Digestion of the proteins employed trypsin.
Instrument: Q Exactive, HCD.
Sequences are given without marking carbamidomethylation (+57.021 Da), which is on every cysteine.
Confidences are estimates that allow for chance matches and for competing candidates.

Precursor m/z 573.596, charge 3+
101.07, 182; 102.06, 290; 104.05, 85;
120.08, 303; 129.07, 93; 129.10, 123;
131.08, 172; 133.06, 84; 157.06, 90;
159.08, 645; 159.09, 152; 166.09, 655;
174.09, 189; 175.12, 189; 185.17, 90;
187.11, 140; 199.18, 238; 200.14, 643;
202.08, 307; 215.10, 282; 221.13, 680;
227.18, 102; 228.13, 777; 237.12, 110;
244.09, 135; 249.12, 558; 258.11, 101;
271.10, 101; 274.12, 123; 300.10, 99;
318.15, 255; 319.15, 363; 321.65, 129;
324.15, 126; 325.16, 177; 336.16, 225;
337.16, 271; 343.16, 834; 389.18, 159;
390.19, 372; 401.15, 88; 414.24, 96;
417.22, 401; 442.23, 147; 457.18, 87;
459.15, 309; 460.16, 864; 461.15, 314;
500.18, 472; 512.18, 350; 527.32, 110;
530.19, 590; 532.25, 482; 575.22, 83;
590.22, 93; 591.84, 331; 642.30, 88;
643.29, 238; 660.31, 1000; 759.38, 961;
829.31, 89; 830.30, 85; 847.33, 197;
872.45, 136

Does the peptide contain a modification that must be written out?
No modification to report.

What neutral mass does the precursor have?
The m/z less the proton mass (1.00728), all multiplied by 3, is 1717.766 Da.

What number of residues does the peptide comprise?
The peptide is 14 residues long.

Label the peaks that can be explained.
175.12 → y1+ +R
417.22 → y3+ +NQ
532.25 → y4+ +D
660.31 → y5+ +Q
759.38 → y6+ +V
202.08 → b2+ +NS
590.22 → b5+ +SWD
847.33 → b7+ +QE
642.30 → y5-H2O+
643.29 → y5-NH3+
321.65 → y5-H2O++
271.10 → b3-H2O+
457.18 → b4-H2O+
829.31 → b7-H2O+
830.30 → b7-NH3+
174.09 → a2+
343.16 → VQD internal
101.07 → imm Q
102.06 → imm E
159.09 → imm W

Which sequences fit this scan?
1. NSSWDQEIVQDNQR	99%